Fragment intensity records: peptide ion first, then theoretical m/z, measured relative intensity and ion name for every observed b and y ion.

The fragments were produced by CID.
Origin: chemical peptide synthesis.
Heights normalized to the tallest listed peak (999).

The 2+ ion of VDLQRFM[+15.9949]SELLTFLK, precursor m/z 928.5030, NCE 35
-----
[260.197 3] y2
[328.187 12] b3
[407.265 72] y3
[432.265 12] y7++
[453.729 19] b7++
[456.245 20] b4
[497.245 17] b8++
[508.313 99] y4
[549.299 11] y9++
[561.766 34] b9++
[612.346 50] b5
[618.308 55] b10++
[621.397 51] y5
[622.833 14] y10++
[725.374 73] b12++
[734.481 116] y6
[759.415 41] b6
[764.913 34] y12++
[798.908 78] b13++
[821.455 999] y13++
[855.450 93] b14++
[863.524 237] y7
[878.969 52] y14++
[906.450 289] b7
[950.556 31] y8
[993.482 262] b8
[1097.591 22] y9
[1122.525 130] b9
[1235.609 113] b10
[1244.660 38] y10
[1348.693 168] b11
[1400.761 13] y11
[1449.741 87] b12
[1528.819 2] y12
[1596.809 95] b13
[1641.903 1] y13
[1709.893 152] b14
-----

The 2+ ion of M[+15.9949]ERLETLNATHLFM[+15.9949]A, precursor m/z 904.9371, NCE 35
-----
[277.085 3] b2
[384.159 104] y3
[433.186 22] b3
[445.226 5] b7++
[497.243 61] y4
[502.247 5] b8++
[517.260 6] y9++
[537.766 28] b9++
[546.270 19] b4
[588.290 20] b10++
[632.306 9] y11++
[634.302 269] y5
[656.819 318] b11++
[675.313 110] b5
[688.848 3] y12++
[713.361 964] b12++
[735.349 140] y6
[766.898 90] y13++
[776.361 53] b6
[786.896 999] b13++
[806.387 93] y7
[831.419 41] y14++
[860.413 885] b14++
[889.445 76] b7
[920.429 76] y8
[1003.488 102] b8
[1033.514 33] y9
[1074.525 182] b9
[1134.561 90] y10
[1175.573 339] b10
[1263.604 19] y11
[1312.631 218] b11
[1376.688 10] y12
[1425.715 185] b12
[1532.789 1] y13
[1572.784 16] b13
-----

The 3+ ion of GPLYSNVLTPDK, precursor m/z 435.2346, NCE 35
-----
[131.574 12] y2++
[147.113 270] y1
[155.081 547] b2
[180.100 10] y3++
[230.624 18] y4++
[262.140 176] y2
[268.166 681] b3
[287.166 59] y5++
[359.193 99] y3
[431.229 15] b4
[437.237 13] y8++
[460.240 402] y4
[518.261 158] b5
[573.324 269] y5
[575.311 67] y10++
[632.304 999] b6
[672.393 506] y6
[731.372 248] b7
[844.456 25] b8
[873.468 116] y8
[1042.557 35] b10
-----